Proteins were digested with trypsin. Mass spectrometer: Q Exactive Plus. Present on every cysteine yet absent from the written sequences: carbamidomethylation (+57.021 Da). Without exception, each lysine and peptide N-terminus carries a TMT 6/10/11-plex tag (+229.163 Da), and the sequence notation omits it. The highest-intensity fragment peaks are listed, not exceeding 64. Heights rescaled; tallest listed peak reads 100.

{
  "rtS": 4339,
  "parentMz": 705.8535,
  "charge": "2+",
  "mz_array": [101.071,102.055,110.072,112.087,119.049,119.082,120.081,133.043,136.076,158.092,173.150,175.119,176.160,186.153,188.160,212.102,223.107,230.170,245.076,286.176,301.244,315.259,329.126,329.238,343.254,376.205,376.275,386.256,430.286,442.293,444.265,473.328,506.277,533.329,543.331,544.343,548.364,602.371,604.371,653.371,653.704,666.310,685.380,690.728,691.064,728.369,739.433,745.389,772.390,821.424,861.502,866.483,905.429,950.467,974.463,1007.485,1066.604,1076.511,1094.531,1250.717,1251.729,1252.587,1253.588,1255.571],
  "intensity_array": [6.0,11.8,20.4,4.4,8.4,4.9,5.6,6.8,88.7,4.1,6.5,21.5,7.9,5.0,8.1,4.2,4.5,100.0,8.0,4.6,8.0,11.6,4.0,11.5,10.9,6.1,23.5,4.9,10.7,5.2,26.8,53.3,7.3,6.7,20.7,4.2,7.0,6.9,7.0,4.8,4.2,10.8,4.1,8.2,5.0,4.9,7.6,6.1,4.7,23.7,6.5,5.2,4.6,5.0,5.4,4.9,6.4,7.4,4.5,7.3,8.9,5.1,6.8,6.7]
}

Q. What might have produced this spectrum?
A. FECPPNYVR
ID confidence: near certain

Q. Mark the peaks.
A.
230.170 → intact tag
136.076 → Y immonium
175.119 → y1
102.055 → E immonium
666.310 → b3
506.277 → b2
133.043 → C(cam) immonium
745.389 → y6
120.081 → F immonium
974.463 → b6
728.369 → y6-NH3
905.429 → y7
112.087 → R-NH3 immonium
158.092 → y1-NH3

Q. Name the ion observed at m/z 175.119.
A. At m/z 175.119: y1, corresponding to the last residue (R), charge 1+.

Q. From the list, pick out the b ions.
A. b2, b3 and b6.